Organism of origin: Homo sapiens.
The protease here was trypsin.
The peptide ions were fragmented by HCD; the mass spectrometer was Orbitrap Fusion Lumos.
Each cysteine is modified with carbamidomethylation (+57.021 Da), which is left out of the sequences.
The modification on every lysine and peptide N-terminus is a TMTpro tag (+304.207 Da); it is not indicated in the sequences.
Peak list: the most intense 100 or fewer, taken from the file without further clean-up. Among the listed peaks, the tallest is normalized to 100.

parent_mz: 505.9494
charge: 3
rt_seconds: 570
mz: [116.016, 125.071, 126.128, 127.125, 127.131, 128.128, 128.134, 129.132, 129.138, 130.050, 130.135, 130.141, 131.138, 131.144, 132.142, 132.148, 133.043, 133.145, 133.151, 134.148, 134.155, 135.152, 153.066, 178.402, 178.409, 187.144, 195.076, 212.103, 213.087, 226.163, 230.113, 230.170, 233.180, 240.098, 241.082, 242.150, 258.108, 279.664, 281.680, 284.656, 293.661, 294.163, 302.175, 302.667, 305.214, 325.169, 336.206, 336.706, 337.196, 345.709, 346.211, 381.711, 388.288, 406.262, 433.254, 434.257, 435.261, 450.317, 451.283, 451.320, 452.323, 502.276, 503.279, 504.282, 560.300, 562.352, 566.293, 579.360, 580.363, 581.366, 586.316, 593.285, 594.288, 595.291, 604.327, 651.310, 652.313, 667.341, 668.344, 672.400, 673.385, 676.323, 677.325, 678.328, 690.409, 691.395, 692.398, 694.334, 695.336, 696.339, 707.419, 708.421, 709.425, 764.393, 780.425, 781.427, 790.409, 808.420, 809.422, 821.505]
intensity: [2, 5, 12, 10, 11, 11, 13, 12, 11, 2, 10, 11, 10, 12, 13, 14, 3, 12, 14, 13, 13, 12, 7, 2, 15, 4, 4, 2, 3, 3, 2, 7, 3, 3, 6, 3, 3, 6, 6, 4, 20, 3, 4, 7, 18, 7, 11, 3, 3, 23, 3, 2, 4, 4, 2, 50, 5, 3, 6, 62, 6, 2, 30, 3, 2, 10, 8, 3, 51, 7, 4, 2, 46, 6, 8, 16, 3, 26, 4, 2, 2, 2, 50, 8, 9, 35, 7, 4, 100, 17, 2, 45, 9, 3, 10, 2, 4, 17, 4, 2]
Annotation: 451.320: y1+ +K, 226.163: y1++, 580.363: y2+ +E, 708.421: y3+ +Q, 821.505: y4+ +I, 434.257: b1+ +E, 594.288: b2+ +C, 695.336: b3+ +T, 808.420: b4+ +I, 562.352: y2-H2O+, 281.680: y2-H2O++, 690.409: y3-H2O+, 691.395: y3-NH3+, 345.709: y3-H2O++, 677.325: b3-H2O+, 790.409: b4-H2O+, 406.262: a1+, 566.293: a2+, 667.341: a3+, 780.425: a4+, 230.113: internal QE-CO, 240.098: internal QE-H2O, 242.150: internal IQ, 258.108: internal QE, 133.043: imm C(cam), 305.214: tag ion, 126.128: reporter ion, 127.125: reporter ion, 127.131: reporter ion, 128.128: reporter ion, 128.134: reporter ion, 129.132: reporter ion, 129.138: reporter ion, 130.135: reporter ion, 130.141: reporter ion, 131.138: reporter ion, 131.144: reporter ion, 132.142: reporter ion, 132.148: reporter ion, 133.145: reporter ion, 133.151: reporter ion, 134.148: reporter ion, 134.155: reporter ion, 135.152: reporter ion, 346.211: y3-H2O++ isotope, 435.261: b1+ isotope, 452.323: y1+ isotope, 581.366: y2+ isotope, 595.291: b2+ isotope, 668.344: a3+ isotope, 678.328: b3-H2O+ isotope, 692.398: y3-NH3+ isotope, 696.339: b3+ isotope, 709.425: y3+ isotope, 781.427: a4+ isotope, 809.422: b4+ isotope
Assignment: ECTIQEK
Reliability: near certain
Also possible: -
PTMs: only the fixed ones; Formula: C52[13C]14H112N12[15N]4O21S; Matched intensity: 79%; Bonds covered: 6 of 6; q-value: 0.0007; Stretches of unproven order: none